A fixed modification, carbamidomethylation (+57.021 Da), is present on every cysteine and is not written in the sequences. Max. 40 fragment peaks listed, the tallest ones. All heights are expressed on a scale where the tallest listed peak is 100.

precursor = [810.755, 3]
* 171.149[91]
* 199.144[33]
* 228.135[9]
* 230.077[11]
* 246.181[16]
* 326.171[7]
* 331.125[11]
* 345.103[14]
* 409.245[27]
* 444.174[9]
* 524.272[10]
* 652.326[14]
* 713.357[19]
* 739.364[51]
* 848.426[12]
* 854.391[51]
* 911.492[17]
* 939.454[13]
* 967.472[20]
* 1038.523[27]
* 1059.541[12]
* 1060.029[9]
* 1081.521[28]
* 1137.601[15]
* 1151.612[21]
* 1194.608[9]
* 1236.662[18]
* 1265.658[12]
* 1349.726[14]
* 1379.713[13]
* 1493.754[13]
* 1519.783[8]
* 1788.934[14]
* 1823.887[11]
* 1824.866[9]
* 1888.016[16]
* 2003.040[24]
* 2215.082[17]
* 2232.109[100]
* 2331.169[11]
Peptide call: VVNDDVLRPEVLNLDSGADYVK
Probability: 0.99
PTMs: none
Elemental formula: C106H172N28O37
Measured neutral mass: 2429.243 Da
Order taken from the database: L7-R8, P9-E10, G17-A18, V21-K22
Peak annotations:
* 171.149[91] "a2"
* 199.144[33] "b2"
* 228.135[9] "int LN"
* 230.077[11] "int ND"
* 246.181[16] "y2"
* 326.171[7] "int PEV"
* 331.125[11] "int DSGA"
* 345.103[14] "int NDD"
* 409.245[27] "y3"
* 444.174[9] "int VNDD"
* 524.272[10] "y4"
* 652.326[14] "y6"
* 713.357[19] "n/a"
* 739.364[51] "y7"
* 848.426[12] "n/a"
* 854.391[51] "y8"
* 911.492[17] "b8"
* 939.454[13] "n/a"
* 967.472[20] "y9"
* 1038.523[27] "n/a"
* 1059.541[12] "y19++"
* 1060.029[9] "n/a"
* 1081.521[28] "y10"
* 1137.601[15] "b10"
* 1151.612[21] "n/a"
* 1194.608[9] "y11"
* 1236.662[18] "b11"
* 1265.658[12] "n/a"
* 1349.726[14] "b12"
* 1379.713[13] "n/a"
* 1493.754[13] "n/a"
* 1519.783[8] "y14"
* 1788.934[14] "y16"
* 1823.887[11] "n/a"
* 1824.866[9] "n/a"
* 1888.016[16] "y17"
* 2003.040[24] "y18"
* 2215.082[17] "y20-NH3"
* 2232.109[100] "y20"
* 2331.169[11] "y21"

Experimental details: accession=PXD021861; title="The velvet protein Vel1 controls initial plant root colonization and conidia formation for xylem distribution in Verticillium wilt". Source organism: Verticillium dahliae JR2. Experimental condition: strain: JR2; material: mycelium; medium: potato dextrose medium; time: 72 h growth; extract: GFP-Trap affinity pull-down. The protease used was trypsin. For these measurements the instrument was Q Exactive HF. Where isotope peaks gave a fragment's charge, it was converted to its singly charged m/z.